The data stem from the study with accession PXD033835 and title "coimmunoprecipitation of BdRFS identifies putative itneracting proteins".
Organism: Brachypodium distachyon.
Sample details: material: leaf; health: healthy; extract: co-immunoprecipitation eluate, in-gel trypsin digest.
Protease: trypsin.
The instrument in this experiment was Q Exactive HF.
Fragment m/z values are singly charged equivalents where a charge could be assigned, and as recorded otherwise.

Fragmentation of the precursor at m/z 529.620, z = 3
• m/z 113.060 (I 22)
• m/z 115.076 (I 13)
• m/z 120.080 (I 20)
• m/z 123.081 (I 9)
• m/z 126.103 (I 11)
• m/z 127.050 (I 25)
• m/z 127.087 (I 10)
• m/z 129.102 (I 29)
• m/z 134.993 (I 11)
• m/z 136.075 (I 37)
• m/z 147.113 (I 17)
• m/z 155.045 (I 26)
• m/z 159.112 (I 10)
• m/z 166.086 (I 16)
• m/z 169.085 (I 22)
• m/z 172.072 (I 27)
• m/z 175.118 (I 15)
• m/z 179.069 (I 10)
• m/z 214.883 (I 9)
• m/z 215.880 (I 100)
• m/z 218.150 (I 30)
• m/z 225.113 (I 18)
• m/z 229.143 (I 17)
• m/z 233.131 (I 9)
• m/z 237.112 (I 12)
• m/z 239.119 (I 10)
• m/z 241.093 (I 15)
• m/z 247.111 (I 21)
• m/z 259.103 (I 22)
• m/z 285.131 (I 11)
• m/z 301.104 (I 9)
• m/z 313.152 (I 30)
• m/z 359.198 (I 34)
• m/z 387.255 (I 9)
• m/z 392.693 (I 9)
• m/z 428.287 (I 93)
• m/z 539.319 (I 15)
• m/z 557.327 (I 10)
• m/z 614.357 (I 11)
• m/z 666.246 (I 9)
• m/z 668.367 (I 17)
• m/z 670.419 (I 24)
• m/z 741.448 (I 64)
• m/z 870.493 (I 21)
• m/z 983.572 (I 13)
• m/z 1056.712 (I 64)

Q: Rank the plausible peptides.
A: GNSVVM[+15.9949]IEALEPIAK, very high, 99%

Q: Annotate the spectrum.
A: [(129.102, "y1-H2O"), (147.113, "y1"), (155.045, "b2-NH3"), (172.072, "b2"), (218.150, "y2"), (241.093, "b3-H2O"), (259.103, "b3"), (428.287, "y4"), (539.319, "y5-H2O"), (557.327, "y5"), (670.419, "y6"), (741.448, "y7"), (870.493, "y8"), (983.572, "y9")]

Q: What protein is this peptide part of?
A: Small nuclear ribonucleoprotein G (LOC100828642, I1IRS8), residues 64 to 78 (shared; other genes: 1).

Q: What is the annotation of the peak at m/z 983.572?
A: m/z 983.572: y9, the last 9 residues (IEALEPIAK), charge 1+.

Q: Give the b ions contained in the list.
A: b2 and b3.

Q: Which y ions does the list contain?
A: y1, y2, y4, y5, y6, y7, y8 and y9.